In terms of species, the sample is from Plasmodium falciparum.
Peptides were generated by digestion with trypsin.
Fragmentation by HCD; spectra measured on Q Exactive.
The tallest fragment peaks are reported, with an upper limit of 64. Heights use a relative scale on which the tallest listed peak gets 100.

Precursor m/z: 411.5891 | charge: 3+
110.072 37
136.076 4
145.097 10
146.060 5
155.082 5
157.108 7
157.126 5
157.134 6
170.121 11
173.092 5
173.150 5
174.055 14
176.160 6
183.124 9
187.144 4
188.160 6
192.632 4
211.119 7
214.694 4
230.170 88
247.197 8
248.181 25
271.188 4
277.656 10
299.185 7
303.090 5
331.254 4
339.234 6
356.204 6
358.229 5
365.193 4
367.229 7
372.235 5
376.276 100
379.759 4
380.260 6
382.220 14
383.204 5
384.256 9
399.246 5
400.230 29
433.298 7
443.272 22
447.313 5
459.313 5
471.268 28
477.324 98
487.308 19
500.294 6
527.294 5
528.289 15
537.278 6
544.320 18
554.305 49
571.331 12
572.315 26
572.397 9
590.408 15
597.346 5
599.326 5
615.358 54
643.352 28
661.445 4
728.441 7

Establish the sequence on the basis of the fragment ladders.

The precursor at m/z 411.5891 with charge 3+ has a neutral mass of 1231.745 Da.

The y ions, taken from the C-terminus, build up from water plus a proton (19.018):
y1 376.276: +357.258 = K(+229.16)
y2 477.324: +101.048 = T
y3 590.408: +113.084 = L/I
y4 661.445: +71.037 = A
Spacing between the final y ion and MH+: 571.31 = a stretch that the mass alone does not identify

b ions, from the N-terminus, starting at a proton (1.007):
b 299.185: +298.178 = a stretch that the mass alone does not identify
b 400.230: +101.045 = T
b 471.268: +71.038 = A
b 572.315: +101.047 = T
b 643.352: +71.037 = A
Mass difference, last b ion to MH+ minus H2O: 571.39 = a stretch that the mass alone does not identify

What the steps support is [gap 298.178]TATALTK(tmt); they leave the rest open. Leu and Ile weigh the same, so both are written L.

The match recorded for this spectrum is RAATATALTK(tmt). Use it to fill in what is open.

RAA weighs 298.175, for the gap of 298.178.
The whole peptide comes to 1231.745 Da, against 1231.745 measured.

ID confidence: firm, 99%
What each peak is: y(1)+ (376.276), y(2)+ (477.324), intact tag (230.170), a(7)+ (615.358), b(6)-H2O+ (554.305), b(4)+ (400.230), b(5)+ (471.268), b(7)+ (643.352), b(6)+ (572.315), a(5)+ (443.272), a(6)+ (544.320), y(3)+ (590.408), b(4)-H2O+ (382.220), internal AT-CO (145.097), b(6)-H2O++ (277.656), y(3)-H2O+ (572.397), b(2)-NH3+ (211.119), b(3)+ (299.185), internal AT-H2O (155.082), a(4)+ (372.235), internal AT (173.092), y(2)-H2O+ (459.313), b(4)-NH3+ (383.204), y(4)+ (661.445), a(3)+ (271.188)